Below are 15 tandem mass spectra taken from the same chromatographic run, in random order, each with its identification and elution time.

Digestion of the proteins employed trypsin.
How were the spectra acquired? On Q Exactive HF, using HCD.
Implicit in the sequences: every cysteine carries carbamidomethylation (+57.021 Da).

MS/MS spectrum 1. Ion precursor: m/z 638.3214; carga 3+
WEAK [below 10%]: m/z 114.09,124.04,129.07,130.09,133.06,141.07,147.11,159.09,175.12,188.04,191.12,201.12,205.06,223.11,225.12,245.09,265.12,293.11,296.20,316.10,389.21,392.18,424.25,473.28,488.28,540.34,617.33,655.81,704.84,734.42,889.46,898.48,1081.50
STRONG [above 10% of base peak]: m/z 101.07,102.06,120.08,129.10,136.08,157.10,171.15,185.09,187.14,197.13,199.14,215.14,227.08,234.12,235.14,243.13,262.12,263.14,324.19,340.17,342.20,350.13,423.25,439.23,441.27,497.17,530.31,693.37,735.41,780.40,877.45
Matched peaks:
175.12,y1
473.28,y5
530.31,y6
693.37,y7
780.40,y8
877.45,y9
439.23,y9^2
1081.50,y11
243.13,b2
342.20,b3
441.27,b4
540.34,b5
889.46,b8
225.12,b2-18
324.19,b3-18
423.25,b4-18
102.06,a1
215.14,a2
101.07,int(AG-28)
129.07,int(AG)
157.10,int(PS-28)
171.15,int(VV-28)
185.09,int(PS)
199.14,int(VV)
205.06,int(GM(ox))
235.14,int(VY-28)
245.09,int(M(ox)P)
263.14,int(VY)
265.12,int(YE-28)
293.11,int(YE)
350.13,int(YEG)
392.18,int(VYE)
497.17,int(YEGM(ox))
136.08,Imm-Y
Sequences that fit: {"EIVVVYEGM(ox)PSYGGLAGR": "99%"}
Eluted at 40.8 min

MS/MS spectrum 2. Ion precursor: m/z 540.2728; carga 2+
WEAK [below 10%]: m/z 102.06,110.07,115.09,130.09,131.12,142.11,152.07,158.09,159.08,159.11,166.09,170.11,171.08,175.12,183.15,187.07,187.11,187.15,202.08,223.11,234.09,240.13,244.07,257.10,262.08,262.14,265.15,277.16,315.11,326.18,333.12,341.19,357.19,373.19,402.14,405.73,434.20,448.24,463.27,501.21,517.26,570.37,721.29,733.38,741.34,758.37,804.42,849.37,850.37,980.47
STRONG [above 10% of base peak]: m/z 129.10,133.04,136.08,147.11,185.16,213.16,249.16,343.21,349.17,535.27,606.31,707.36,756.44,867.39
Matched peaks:
147.11,y1
262.14,y2
349.17,y3
448.24,y4
535.27,y5
606.31,y6
707.36,y7
867.39,y8
434.20,y8^2
980.47,y9
213.16,b2
373.19,b3
129.10,y1-18
130.09,y1-17
517.26,y5-18
849.37,y8-18
185.16,a2
159.08,int(AS)
159.11,int(SV-28)
187.11,int(SV)
234.09,int(CT-28)
244.07,int(CT-18)
262.08,int(CT)
315.11,int(CTA-18)
333.12,int(CTA)
133.04,Imm-C(cam)
Sequences that fit: {"VICTASVSDK": "99%"}
Eluted at 14.0 min

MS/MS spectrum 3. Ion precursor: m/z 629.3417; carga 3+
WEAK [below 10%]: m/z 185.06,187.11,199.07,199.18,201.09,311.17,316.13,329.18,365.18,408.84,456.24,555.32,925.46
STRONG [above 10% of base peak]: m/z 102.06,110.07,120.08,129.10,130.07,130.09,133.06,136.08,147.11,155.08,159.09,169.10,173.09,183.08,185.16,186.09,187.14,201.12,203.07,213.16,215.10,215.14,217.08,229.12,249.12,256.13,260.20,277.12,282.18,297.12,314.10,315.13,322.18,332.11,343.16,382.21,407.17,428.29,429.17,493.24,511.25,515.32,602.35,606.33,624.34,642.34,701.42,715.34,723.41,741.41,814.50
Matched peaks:
147.11,y1
260.20,y2
428.29,y4
515.32,y5
602.35,y6
701.42,y7
814.50,y8
201.09,b2
315.13,b3
129.10,y1-18
130.09,y1-17
183.08,b2-18
297.12,b3-18
511.25,b5-18
624.34,b6-18
723.41,b7-18
925.46,b9-18
102.06,a1
173.09,a2
169.10,int(PA)
185.06,int(DS-18)
185.16,int(LV-28)
186.09,int(AN)
187.11,int(VS)
187.14,int(LT-28)
199.07,int(SE-18)
203.07,int(DS)
213.16,int(LV)
215.10,int(VD)
215.14,int(LT)
217.08,int(SE)
256.13,int(SPA)
282.18,int(PAI)
311.17,int(NLT-18)
314.10,int(DSE-18)
329.18,int(NLT)
332.11,int(DSE)
343.16,int(SSPA)
Sequences that fit: {"EANLTLVDSEIVSSPAIK": "99%"}
Eluted at 45.5 min

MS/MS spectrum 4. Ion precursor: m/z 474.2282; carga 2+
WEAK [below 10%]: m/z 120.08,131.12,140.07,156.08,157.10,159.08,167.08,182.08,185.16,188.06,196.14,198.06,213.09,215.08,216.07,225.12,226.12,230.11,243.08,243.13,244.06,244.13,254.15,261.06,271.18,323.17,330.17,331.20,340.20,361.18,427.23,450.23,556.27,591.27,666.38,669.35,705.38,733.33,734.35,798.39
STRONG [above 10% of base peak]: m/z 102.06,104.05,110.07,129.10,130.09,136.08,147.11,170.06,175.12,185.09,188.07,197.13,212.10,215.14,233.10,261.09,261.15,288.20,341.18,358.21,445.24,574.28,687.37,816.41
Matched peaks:
147.11,y1
261.15,y2
358.21,y3
445.24,y4
574.28,y5
687.37,y6
816.41,y7
261.09,b2
129.10,y1-18
130.09,y1-17
244.13,y2-17
340.20,y3-18
341.18,y3-17
427.23,y4-18
556.27,y5-18
669.35,y6-18
798.39,y7-18
243.08,b2-18
233.10,a2
157.10,int(SP-28)
167.08,int(SP-18)
185.09,int(SP)
212.10,int(PN)
215.14,int(EI-28)
225.12,int(EI-18)
243.13,int(EI)
330.17,int(IES)
102.06,Imm-E
104.05,Imm-M
Sequences that fit: {"MEIESPNK": "99%"}
Eluted at 15.8 min

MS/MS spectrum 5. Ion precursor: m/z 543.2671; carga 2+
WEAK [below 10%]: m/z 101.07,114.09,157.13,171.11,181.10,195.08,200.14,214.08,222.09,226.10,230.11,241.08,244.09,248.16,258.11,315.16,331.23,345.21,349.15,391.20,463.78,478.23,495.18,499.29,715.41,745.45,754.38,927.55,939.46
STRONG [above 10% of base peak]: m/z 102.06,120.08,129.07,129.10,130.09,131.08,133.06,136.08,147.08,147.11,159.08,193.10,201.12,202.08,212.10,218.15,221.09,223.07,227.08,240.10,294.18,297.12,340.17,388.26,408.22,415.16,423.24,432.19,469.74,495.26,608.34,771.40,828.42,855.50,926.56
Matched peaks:
147.11,y1
294.18,y2
408.22,y3
495.26,y4
608.34,y5
771.40,y6
828.42,y7
258.11,b2
129.10,y1-18
130.09,y1-17
391.20,y3-17
478.23,y4-17
754.38,y6-17
939.46,y8-17
469.74,y8-18^2
240.10,b2-18
241.08,b2-17
297.12,b3-18
102.06,a1
230.11,a2
193.10,int(GY-28)
201.12,int(IS)
202.08,int(SN)
221.09,int(GY)
315.16,int(ISN)
349.15,int(QGY)
101.07,Imm-Q
120.08,Imm-F
136.08,Imm-Y
Sequences that fit: {"EQGYISNFK": "99%"}
Eluted at 26.0 min

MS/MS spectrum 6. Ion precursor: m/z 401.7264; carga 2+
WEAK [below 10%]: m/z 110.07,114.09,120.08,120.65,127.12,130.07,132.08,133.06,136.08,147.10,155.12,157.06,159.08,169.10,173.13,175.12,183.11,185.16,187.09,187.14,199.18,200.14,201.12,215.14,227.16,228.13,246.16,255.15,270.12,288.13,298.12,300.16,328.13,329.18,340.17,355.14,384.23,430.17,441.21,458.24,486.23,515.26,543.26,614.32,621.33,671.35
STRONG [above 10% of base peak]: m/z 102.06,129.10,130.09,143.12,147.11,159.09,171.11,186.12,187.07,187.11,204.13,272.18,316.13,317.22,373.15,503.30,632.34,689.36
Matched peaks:
147.11,y1
204.13,y2
317.22,y3
503.30,y4
632.34,y5
689.36,y6
171.11,b2
300.16,b3
486.23,b4
129.10,y1-18
130.09,y1-17
186.12,y2-18
187.11,y2-17
671.35,y6-18
143.12,a2
458.24,a4
159.08,int(GE-28)
187.07,int(GE)
288.13,int(EW-28)
298.12,int(EW-18)
316.13,int(EW)
355.14,int(GEW-18)
373.15,int(GEW)
102.06,Imm-E
159.09,Imm-W
Sequences that fit: {"LGEWIGK": "99%"}
Eluted at 29.1 min

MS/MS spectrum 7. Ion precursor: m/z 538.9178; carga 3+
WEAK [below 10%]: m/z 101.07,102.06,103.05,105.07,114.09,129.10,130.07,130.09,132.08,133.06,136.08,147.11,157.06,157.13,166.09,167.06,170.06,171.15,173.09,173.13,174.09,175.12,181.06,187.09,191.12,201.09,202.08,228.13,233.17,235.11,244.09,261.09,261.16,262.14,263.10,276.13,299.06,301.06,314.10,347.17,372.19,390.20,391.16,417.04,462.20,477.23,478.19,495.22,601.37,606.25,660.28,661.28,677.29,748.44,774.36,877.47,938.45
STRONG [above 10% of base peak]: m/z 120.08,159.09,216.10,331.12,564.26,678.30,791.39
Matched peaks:
147.11,y1
262.14,y2
390.20,y3
477.23,y4
564.26,y5
678.30,y6
791.39,y7
938.45,y8
216.10,b2
331.12,b3
478.19,b4
606.25,b5
677.29,b6
129.10,y1-18
130.09,y1-17
372.19,y3-18
187.09,y3-17^2
661.28,y6-17
774.36,y7-17
314.10,b3-17
174.09,int(NS-28)
202.08,int(NS)
228.13,int(LN)
233.17,int(FL-28)
235.11,int(DF-28)
244.09,int(QD)
261.16,int(FL)
263.10,int(DF)
276.13,int(FQ)
347.17,int(FQA)
391.16,int(QDF)
462.20,int(DFQA)
101.07,Imm-Q
120.08,Imm-F
Sequences that fit: {"SQDFQAFLNSSQDK": "99%"}
Eluted at 38.9 min

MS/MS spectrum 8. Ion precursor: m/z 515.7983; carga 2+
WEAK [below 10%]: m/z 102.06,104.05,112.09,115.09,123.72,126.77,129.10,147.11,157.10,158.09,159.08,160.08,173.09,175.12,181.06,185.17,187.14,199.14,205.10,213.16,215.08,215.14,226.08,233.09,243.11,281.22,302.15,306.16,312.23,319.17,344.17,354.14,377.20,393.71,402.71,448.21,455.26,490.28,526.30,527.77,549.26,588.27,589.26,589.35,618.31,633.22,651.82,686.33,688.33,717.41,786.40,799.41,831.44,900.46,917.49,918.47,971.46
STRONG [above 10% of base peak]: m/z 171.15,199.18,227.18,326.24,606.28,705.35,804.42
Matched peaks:
175.12,y1
319.17,y3
448.21,y4
549.26,y5
606.28,y6
705.35,y7
804.42,y8
402.71,y8^2
227.18,b2
326.24,b3
158.09,y1-17
302.15,y3-17
588.27,y6-18
589.26,y6-17
688.33,y7-17
344.17,y7-18^2
393.71,y8-18^2
199.18,a2
129.10,int(VG-28)
157.10,int(VG)
159.08,int(GT)
171.15,int(VV-28)
185.17,int(IV-28)
199.14,int(VV)
213.16,int(IV)
312.23,int(IVV)
102.06,Imm-E
112.09,Imm-R-17
Sequences that fit: {"LIVVGTESGR": "99%"}
Likely co-fragmented peptide: MTLCAPGGPK (2+, m/z 516.26): y1 147.11, b2 233.09, y5 455.26, y6 526.30, y7 686.33, y8 799.41, y9 900.46
Eluted at 22.6 min

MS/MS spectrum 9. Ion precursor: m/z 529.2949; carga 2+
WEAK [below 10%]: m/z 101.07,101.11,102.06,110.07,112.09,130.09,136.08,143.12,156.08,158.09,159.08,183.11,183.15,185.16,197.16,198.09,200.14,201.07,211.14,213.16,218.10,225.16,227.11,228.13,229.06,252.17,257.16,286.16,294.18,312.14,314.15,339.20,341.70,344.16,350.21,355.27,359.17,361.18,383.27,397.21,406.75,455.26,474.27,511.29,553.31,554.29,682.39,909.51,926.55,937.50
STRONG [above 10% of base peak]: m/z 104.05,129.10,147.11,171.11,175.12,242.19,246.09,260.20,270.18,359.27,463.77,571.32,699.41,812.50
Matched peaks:
175.12,y1
361.18,y3
474.27,y4
571.32,y5
286.16,y5^2
699.41,y6
350.21,y6^2
812.50,y7
406.75,y7^2
926.55,y8
463.77,y8^2
246.09,b2
359.17,b3
158.09,y1-17
344.16,y3-17
553.31,y5-18
554.29,y5-17
682.39,y6-17
341.70,y6-17^2
909.51,y8-17
455.26,y8-17^2
229.06,b2-17
218.10,a2
143.12,int(IG-28)
171.11,int(IG)
183.15,int(PI-28)
200.14,int(NI-28)
211.14,int(PI)
228.13,int(NI)
242.19,int(IK)
397.21,int(PIGE)
101.11,Imm-K
102.06,Imm-E
104.05,Imm-M
112.09,Imm-R-17
Sequences that fit: {"MNIKPIGER": "99%"}
Eluted at 18.3 min

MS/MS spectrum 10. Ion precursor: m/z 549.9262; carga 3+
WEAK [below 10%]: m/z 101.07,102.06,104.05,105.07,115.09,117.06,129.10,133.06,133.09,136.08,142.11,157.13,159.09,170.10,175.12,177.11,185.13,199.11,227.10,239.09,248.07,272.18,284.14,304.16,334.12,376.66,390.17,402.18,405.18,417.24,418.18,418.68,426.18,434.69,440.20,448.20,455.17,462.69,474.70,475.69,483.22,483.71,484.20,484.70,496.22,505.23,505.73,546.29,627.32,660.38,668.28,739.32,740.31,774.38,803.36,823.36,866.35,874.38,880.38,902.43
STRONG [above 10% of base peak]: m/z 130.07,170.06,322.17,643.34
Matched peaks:
175.12,y1
304.16,y2
417.24,y3
546.29,y4
643.34,y5
322.17,y5^2
774.38,y6
902.43,y8
248.07,b2
803.36,b7
402.18,b7^2
874.38,b8
102.06,Imm-E
104.05,Imm-M
159.09,Imm-W
Sequences that fit: {"SCKPWSGAMPEIER": "99%"}
Eluted at 31.9 min

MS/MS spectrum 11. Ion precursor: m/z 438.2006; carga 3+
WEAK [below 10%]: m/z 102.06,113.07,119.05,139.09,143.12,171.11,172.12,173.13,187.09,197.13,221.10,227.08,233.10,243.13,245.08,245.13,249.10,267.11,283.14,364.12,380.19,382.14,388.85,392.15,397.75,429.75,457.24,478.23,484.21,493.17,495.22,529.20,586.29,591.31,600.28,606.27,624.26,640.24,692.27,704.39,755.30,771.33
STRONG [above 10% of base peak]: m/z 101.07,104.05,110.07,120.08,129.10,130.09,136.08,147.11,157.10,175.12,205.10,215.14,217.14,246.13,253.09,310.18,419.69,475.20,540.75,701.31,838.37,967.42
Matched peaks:
147.11,y1
310.18,y2
457.24,y3
586.29,y4
701.31,y5
838.37,y6
419.69,y6^2
967.42,y7
484.21,y7^2
540.75,y8^2
606.27,y9^2
233.10,b2
129.10,y1-18
130.09,y1-17
475.20,y7-18^2
205.10,a2
215.14,int(LE-28)
217.14,int(ML-28)
243.13,int(LE)
245.08,int(DE)
245.13,int(ML)
249.10,int(EH-18)
253.09,int(HD)
267.11,int(EH)
380.19,int(LEH)
382.14,int(EHD)
495.22,int(LEHD)
529.20,int(HDEF)
102.06,Imm-E
104.05,Imm-M
110.07,Imm-H
120.08,Imm-F
136.08,Imm-Y
Sequences that fit: {"TMLEHDEFYK": "99%"}
Eluted at 26.3 min

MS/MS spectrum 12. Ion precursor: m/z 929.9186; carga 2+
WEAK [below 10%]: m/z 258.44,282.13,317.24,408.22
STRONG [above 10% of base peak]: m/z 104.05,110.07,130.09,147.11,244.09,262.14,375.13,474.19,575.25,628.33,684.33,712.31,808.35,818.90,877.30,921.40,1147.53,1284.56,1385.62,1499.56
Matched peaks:
147.11,y1
262.14,y2
808.35,y7
1147.53,y10
244.09,b2
375.13,b3
575.25,b5
712.31,b6
130.09,y1-17
921.40,precursor-17^2
104.05,Imm-M
110.07,Imm-H
Sequences that fit: {"NEMVTHPLEEACSVDK": "99%"}
Eluted at 26.2 min

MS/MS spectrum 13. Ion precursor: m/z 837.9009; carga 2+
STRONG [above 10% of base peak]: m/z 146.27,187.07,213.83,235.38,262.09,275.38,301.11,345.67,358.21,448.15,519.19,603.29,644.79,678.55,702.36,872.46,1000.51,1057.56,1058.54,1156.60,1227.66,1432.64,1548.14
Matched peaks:
358.21,y3
603.29,y6
702.36,y7
872.46,y9
1057.56,y12
1156.60,y13
1227.66,y14
187.07,b2
301.11,b3
448.15,b4
519.19,b5
262.09,int(NM(ox))
Sequences that fit: {"DANM(ox)AVGGAGIVGGMNPK": "99%"}
Eluted at 29.5 min

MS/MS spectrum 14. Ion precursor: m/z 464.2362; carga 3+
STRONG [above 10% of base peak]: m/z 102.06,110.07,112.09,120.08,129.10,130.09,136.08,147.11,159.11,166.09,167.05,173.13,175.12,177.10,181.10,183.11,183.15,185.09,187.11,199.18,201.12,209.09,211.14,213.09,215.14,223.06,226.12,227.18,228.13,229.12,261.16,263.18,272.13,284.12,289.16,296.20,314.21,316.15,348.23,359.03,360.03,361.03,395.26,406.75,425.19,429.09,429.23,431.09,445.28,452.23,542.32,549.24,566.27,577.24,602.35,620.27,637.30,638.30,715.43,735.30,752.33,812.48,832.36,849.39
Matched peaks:
175.12,y1
289.16,y2
452.23,y3
566.27,y4
637.30,y5
752.33,y6
849.39,y7
425.19,y7^2
227.18,b2
314.21,b3
542.32,b5
272.13,y2-17
549.24,y4-17
620.27,y5-17
735.30,y6-17
832.36,y7-17
296.20,b3-18
395.26,b4-18
199.18,a2
284.12,int(PDA)
316.15,int(SVE)
429.23,int(LSVE)
102.06,Imm-E
112.09,Imm-R-17
136.08,Imm-Y
Sequences that fit: {"LLSVEPDANYNR": "99%"}
Eluted at 28.8 min

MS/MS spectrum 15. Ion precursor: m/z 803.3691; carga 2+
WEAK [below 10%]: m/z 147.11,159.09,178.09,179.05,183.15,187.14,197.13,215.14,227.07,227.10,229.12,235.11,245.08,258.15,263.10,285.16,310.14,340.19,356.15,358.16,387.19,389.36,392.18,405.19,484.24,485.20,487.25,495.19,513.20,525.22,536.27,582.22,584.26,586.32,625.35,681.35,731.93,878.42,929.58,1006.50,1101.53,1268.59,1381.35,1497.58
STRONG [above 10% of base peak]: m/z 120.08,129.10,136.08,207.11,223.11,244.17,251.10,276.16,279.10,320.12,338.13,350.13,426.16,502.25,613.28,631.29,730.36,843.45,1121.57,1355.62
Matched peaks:
147.11,y1
276.16,y2
405.19,y3
502.25,y4
631.29,y5
730.36,y6
843.45,y7
1006.50,y8
1268.59,y10
1355.62,y11
251.10,b2
338.13,b3
485.20,b4
129.10,y1-18
258.15,y2-18
387.19,y3-18
484.24,y4-18
613.28,y5-18
320.12,b3-18
582.22,b5-18
223.11,a2
310.14,a3
207.11,int(SF-28)
227.10,int(EP)
229.12,int(VE)
235.11,int(SF)
263.10,int(FD)
279.10,int(DY)
350.13,int(SFD)
356.15,int(EPE)
392.18,int(DYI)
426.16,int(FDY)
513.20,int(YSFD)
120.08,Imm-F
136.08,Imm-Y
Sequences that fit: {"SYSFDYIVEPEEK": "99%"}
Eluted at 42.4 min